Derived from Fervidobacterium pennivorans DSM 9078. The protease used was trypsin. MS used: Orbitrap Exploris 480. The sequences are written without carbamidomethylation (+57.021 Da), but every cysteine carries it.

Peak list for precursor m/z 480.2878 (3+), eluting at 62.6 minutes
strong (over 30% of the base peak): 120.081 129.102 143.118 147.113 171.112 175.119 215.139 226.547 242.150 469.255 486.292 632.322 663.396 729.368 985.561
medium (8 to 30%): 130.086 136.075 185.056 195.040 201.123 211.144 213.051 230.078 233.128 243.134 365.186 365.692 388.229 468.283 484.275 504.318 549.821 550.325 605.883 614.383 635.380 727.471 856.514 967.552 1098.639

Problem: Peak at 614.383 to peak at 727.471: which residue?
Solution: With a residue mass of 113.084, leucine or isoleucine (L/I) matches the gap of 113.088.

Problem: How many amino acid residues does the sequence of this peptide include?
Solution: 13 residues.

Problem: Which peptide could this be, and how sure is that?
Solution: VAGLIEEIKPLEK (0.99)

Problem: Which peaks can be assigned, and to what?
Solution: 143.12 a2 | 486.29 y4 | 129.10 y1-18 | 985.56 y8 | 171.11 b2 | 147.11 y1 | 242.15 int AGL | 856.51 y7 | 130.09 y1-17 | 727.47 y6 | 614.38 y5 | 549.82 y9^2+ | 1098.64 y9 | 967.55 y8-18 | 484.28 y8-18^2+ | 468.28 y4-18